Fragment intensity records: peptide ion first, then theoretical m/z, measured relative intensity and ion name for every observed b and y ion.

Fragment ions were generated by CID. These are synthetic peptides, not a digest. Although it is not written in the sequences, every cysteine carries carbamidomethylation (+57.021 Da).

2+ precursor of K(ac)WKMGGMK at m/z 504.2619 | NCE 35
147.113|6 [y1]
262.122|1 [y5++]
278.153|4 [y2]
335.175|5 [y3]
337.178|1 [b5++]
357.192|35 [b2]
365.689|1 [b6++]
392.196|23 [y4]
419.209|5 [y7++]
431.209|3 [b7++]
485.287|8 [b3]
523.237|53 [y5]
616.328|12 [b4]
651.332|100 [y6]
673.349|7 [b5]
730.370|12 [b6]
837.411|24 [y7]
861.411|50 [b7]

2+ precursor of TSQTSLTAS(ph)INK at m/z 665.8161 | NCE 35
261.156|4 [y2]
317.146|2 [b3]
374.240|4 [y3]
413.707|1 [y7++]
418.193|5 [b4]
457.223|1 [y8++]
505.225|6 [b5]
507.747|3 [y9++]
541.238|11 [y4]
571.776|100 [y10++]
612.275|13 [y5]
615.292|12 [y11++]
618.309|8 [b6]
713.323|16 [y6]
719.357|4 [b7]
790.394|5 [b8]
826.407|10 [y7]
913.439|9 [y8]
1014.487|10 [y9]
1142.545|2 [y10]
1184.520|3 [b11]

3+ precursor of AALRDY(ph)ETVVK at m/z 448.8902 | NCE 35
143.081|3 [b2]
246.181|2 [y2]
345.250|1 [y3]
385.665|4 [b6++]
412.267|2 [b4]
467.202|1 [y7++]
500.710|1 [b8++]
545.252|8 [y8++]
575.340|3 [y5]
601.794|100 [y9++]
637.313|18 [y10++]

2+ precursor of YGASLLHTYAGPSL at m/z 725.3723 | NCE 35
219.134|2 [y2]
221.092|2 [b2]
292.129|3 [b3]
316.187|23 [y3]
373.208|30 [y4]
379.161|2 [b4]
444.245|19 [y5]
479.753|2 [y9++]
492.245|4 [b5]
503.753|4 [b9++]
536.295|1 [y10++]
539.272|2 [b10++]
567.783|2 [b11++]
579.811|3 [y11++]
605.329|6 [b6]
607.309|12 [y6]
615.330|7 [y12++]
616.309|13 [b12++]
643.841|4 [y13++]
659.825|56 [b13++]
708.356|14 [y7]
742.388|13 [b7]
843.436|11 [b8]
845.415|21 [y8]
958.499|20 [y9]
1006.499|51 [b9]
1071.583|7 [y10]
1077.536|100 [b10]
1134.558|58 [b11]
1158.615|9 [y11]
1229.652|2 [y12]
1286.674|1 [y13]
1318.643|2 [b13]

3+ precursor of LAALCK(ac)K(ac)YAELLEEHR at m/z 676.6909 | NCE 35
256.166|8 [b3]
312.178|2 [y2]
369.250|3 [b4]
398.719|2 [y6++]
441.220|4 [y3]
498.759|1 [y8++]
516.781|2 [b8++]
529.280|1 [b5]
552.299|2 [b9++]
570.263|9 [y4]
580.291|3 [y9++]
616.821|7 [b10++]
665.344|8 [y10++]
683.347|4 [y5]
699.386|2 [b6]
729.905|1 [b12++]
750.396|16 [y11++]
796.431|6 [y6]
830.412|81 [y12++]
869.491|4 [b7]
886.954|43 [y13++]
922.472|100 [y14++]
925.474|2 [y7]
927.477|3 [b15++]
957.991|17 [y15++]
996.511|3 [y8]
1032.555|2 [b8]
1103.592|1 [b9]
1232.634|3 [b10]

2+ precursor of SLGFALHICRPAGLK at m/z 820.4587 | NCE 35
258.145|4 [b3]
317.218|6 [y3]
388.255|8 [y4]
401.224|6 [y7++]
405.213|8 [b4]
420.242|2 [b8++]
457.766|4 [y8++]
476.250|12 [b5]
485.308|23 [y5]
500.258|6 [b9++]
526.295|29 [y9++]
578.308|6 [b10++]
582.837|17 [y10++]
589.334|6 [b6]
618.356|25 [y11++]
626.835|6 [b11++]
641.409|25 [y6]
662.353|12 [b12++]
690.864|38 [b13++]
691.890|10 [y12++]
720.401|60 [y13++]
726.393|46 [b7]
747.406|73 [b14++]
776.943|27 [y14++]
801.440|75 [y7]
839.477|33 [b8]
914.524|75 [y8]
999.508|17 [b9]
1051.583|100 [y9]
1155.609|31 [b10]
1164.667|25 [y10]
1235.704|27 [y11]
1252.662|4 [b11]
1323.699|4 [b12]
1380.720|4 [b13]
1382.773|2 [y12]
1439.794|2 [y13]
1493.805|2 [b14]

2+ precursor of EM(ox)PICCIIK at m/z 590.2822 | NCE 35
260.197|6 [y2]
277.085|10 [b2]
373.281|3 [y3]
374.138|2 [b3]
452.243|100 [y7++]
487.222|3 [b4]
525.761|9 [y8++]
533.312|18 [y4]
693.342|54 [y5]
806.426|3 [y6]
807.283|2 [b6]
903.479|75 [y7]
920.367|2 [b7]
1033.452|5 [b8]
1050.514|2 [y8]

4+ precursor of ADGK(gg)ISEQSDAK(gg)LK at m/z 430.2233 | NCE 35
147.113|3 [y1]
187.071|12 [b2]
230.138|1 [y5+++]
243.619|7 [b4++]
244.093|3 [b3]
251.671|1 [y3++]
260.197|11 [y2]
287.190|6 [y4++]
300.161|14 [b5++]
301.835|3 [y7+++]
343.677|9 [b6++]
344.703|8 [y5++]
373.860|35 [y9+++]
388.219|12 [y6++]
408.198|7 [b7++]
411.554|70 [y10+++]
452.248|18 [y7++]
472.228|3 [b8++]
486.231|13 [b4]
492.267|7 [y11+++]
502.335|14 [y3]
511.274|100 [y12+++]
515.744|5 [b9++]
516.770|11 [y8++]
524.594|4 [b13+++]
549.616|20 [y13+++]
560.286|53 [y9++]
573.372|16 [y4]
599.315|12 [b5]
608.776|3 [b11++]
616.828|14 [y10++]
686.347|2 [b6]
688.399|4 [y5]
729.845|2 [b12++]
775.431|4 [y6]

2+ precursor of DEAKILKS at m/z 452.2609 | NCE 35
230.660|10 [y4++]
234.145|15 [y2]
245.077|53 [b2]
294.708|1 [y5++]
316.114|9 [b3]
330.226|35 [y6++]
347.229|16 [y3]
394.747|34 [y7++]
399.740|29 [b7++]
444.209|100 [b4]
460.313|11 [y4]
557.293|16 [b5]
588.408|14 [y5]
659.445|50 [y6]
670.377|61 [b6]
798.472|6 [b7]